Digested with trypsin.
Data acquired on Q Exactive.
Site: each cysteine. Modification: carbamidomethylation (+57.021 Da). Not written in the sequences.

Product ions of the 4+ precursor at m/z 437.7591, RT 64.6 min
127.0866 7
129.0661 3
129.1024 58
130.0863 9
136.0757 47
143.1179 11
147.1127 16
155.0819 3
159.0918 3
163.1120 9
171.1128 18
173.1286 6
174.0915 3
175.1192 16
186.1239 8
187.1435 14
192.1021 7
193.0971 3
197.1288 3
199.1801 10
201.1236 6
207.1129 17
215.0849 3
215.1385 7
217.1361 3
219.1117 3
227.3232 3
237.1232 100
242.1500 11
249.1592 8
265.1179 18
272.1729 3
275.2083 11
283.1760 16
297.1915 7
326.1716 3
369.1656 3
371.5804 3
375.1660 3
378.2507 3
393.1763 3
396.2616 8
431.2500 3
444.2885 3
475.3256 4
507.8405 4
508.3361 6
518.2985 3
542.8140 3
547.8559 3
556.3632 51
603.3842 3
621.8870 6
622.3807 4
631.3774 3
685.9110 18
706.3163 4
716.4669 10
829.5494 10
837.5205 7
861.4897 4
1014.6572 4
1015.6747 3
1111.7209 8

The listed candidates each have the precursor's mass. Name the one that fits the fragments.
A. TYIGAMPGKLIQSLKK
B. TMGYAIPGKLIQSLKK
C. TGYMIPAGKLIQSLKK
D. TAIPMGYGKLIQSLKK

TYIGAMPGKLIQSLKK (A).

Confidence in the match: high, 99%
Peak annotations: internal-PG-CO 127.0866 | internal-GA 129.0661 | y1-H2O 129.1024 | y1-NH3 130.0863 | imm. Y 136.0757 | internal-IG-CO 143.1179 | y1 147.1127 | internal-PG 155.0819 | internal-IG 171.1128 | internal-SL-CO 173.1286 | internal-GK 186.1239 | internal-SL 201.1236 | a2 237.1232 | internal-IQ 242.1500 | b2 265.1179 | y2 275.2083 | internal-PGK 283.1760 | internal-PGKL 396.2616 | y4 475.3256 | y9++ 507.8405 | y10-NH3++ 547.8559 | y10++ 556.3632 | y5 603.3842 | y11++ 621.8870 | y13++ 685.9110 | y6 716.4669 | y7 829.5494 | y9 1014.6572 | y10 1111.7209